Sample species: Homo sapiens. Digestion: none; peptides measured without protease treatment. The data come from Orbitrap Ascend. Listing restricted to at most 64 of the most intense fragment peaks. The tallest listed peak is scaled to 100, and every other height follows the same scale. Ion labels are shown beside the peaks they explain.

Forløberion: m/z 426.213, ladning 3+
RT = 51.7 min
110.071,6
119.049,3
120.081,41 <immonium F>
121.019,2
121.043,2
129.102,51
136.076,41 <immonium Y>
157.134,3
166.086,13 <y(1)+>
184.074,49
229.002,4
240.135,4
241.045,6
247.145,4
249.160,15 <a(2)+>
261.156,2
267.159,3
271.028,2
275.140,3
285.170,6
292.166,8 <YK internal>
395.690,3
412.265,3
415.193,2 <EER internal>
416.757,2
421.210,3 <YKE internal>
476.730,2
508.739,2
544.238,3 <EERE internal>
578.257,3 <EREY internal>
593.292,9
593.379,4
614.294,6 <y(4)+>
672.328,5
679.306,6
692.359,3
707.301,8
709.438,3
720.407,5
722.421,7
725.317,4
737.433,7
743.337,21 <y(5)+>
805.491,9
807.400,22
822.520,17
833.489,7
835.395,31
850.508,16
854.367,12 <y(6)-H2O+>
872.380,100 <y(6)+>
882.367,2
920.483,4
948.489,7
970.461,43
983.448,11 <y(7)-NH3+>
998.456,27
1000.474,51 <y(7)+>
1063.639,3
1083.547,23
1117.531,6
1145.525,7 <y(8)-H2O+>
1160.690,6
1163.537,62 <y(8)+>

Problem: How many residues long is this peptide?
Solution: It contains 9 residues.

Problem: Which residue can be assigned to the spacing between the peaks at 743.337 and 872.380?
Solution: The step is 129.043; glutamate (E) has residue mass 129.043 and matches it.

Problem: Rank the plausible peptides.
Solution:
1) IYKEEREYF [99%]